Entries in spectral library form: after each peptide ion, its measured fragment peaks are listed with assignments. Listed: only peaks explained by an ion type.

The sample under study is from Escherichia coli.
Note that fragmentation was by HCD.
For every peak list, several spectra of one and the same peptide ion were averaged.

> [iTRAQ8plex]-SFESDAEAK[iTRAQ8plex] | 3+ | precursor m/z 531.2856
102.056 999 imm. E
226.162 65 y(1)++
261.681 60 y(2)++
305.211 572 tag ion
364.246 51 a(1)
392.243 587 b(1)
451.317 982 y(1)
504.344 310 y(2)-H2O
511.318 157 a(2)
521.299 166 b(2)-H2O
522.357 781 y(2)
539.313 475 b(2)
633.386 96 y(3)-H2O
640.359 84 a(3)
651.399 175 y(3)
668.357 373 b(3)
722.443 74 y(4)
737.378 98 b(4)-H2O
755.384 81 b(4)
852.410 83 b(5)-H2O
870.416 805 b(5)
941.451 189 b(6)
1070.507 52 b(7)
How sure: firm

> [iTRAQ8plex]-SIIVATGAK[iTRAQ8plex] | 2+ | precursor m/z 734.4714
305.211 396 tag ion
364.248 89 a(1)
392.244 999 b(1)
451.318 946 y(1)
477.333 292 a(2)
487.318 308 b(2)-H2O
504.340 83 y(2)-H2O
505.328 825 b(2)
522.355 142 y(2)
579.377 308 y(3)
590.419 161 a(3)
600.404 54 b(3)-H2O
618.414 884 b(3)
680.425 319 y(4)
689.494 61 a(4)
717.477 530 b(4)
725.467 116 precursor-H2O++
751.461 425 y(5)
788.520 333 b(5)
850.530 363 y(6)
871.560 88 b(6)-H2O
889.567 98 b(6)
928.578 58 b(7)-H2O
946.593 92 b(7)
963.616 247 y(7)
1017.619 133 b(8)
1076.695 114 y(8)
How sure: firm

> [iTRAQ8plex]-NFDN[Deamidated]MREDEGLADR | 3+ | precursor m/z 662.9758
102.056 68 imm. E
104.053 125 imm. M
157.109 28 y(1)-H2O
158.093 165 y(1)-NH3
175.120 999 y(1)
187.072 38 int EG
273.120 102 y(2)-NH3
290.148 34 y(2)
305.211 131 tag ion
344.157 62 y(3)-NH3
361.185 61 y(3)
419.253 201 b(1)
522.244 40 y(9)-NH3++
530.755 25 y(9)++
531.293 158 y(5)
532.220 85 int N[Deamidated]MRE
538.328 40 a(2)
566.324 48 b(2)
587.769 34 y(10)-NH3++
596.278 937 y(10)++
642.320 37 y(6)-H2O
645.280 37 y(11)-NH3++
653.791 174 y(11)++
660.334 211 y(6)
681.350 176 b(3)
728.820 34 b(9)++
757.331 62 b(10)++
775.359 67 y(7)
779.352 27 b(4)-NH3
796.378 330 b(4)
813.870 48 b(11)++
886.392 40 y(8)-H2O
904.401 106 y(8)
906.903 46 b(13)++
1043.478 39 y(9)-NH3
How sure: firm